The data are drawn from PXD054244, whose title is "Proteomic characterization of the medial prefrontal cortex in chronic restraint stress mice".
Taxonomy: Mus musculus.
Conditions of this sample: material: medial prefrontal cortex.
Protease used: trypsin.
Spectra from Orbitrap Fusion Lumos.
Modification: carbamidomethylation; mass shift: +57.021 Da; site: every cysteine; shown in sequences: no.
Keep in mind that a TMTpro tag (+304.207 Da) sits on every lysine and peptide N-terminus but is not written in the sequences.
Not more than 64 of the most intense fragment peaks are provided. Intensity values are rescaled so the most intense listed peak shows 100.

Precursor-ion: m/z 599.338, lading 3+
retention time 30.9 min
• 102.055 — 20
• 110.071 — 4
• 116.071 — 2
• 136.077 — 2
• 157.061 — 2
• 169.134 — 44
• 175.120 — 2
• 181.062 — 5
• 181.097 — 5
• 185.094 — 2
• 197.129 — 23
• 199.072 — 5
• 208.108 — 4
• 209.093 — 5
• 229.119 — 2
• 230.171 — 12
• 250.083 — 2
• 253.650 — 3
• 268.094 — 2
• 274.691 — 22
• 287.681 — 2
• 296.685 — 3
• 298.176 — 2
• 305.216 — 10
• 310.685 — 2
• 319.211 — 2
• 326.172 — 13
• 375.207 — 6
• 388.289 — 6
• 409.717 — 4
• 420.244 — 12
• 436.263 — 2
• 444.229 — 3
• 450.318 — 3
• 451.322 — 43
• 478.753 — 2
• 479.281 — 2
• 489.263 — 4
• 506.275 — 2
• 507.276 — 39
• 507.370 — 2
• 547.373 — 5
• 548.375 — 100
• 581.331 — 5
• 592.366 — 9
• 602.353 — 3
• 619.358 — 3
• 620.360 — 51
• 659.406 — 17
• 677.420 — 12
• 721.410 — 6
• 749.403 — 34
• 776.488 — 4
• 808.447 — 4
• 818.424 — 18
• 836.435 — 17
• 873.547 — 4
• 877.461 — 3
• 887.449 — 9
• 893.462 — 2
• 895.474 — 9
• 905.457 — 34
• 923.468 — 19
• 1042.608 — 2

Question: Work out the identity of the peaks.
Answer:
mz,ion
451.322,y1
548.375,y2
274.691,y2^2
677.420,y3
776.488,y4
873.547,y5
420.244,b1
507.276,b2
620.360,b3
749.403,b4
836.435,b5
923.468,b6
659.406,y3-H2O
489.263,b2-H2O
602.353,b3-H2O
818.424,b5-H2O
905.457,b6-H2O
479.281,a2
592.366,a3
721.410,a4
895.474,a6
169.134,internal PV-CO
185.094,internal SP
197.129,internal PV
229.119,internal VE
326.172,internal PVE
102.055,imm. E
305.216,cleaved tag

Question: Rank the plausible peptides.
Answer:
* DSLESSPVEPK: 99%

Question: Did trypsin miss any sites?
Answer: No missed cleavages.

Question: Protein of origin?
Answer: Ankyrin-2 (Ank2, Q8C8R3), residues 2426 to 2436.

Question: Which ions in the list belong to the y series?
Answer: y1, y2, y3, y4 and y5.

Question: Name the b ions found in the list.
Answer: b1, b2, b3, b4, b5 and b6.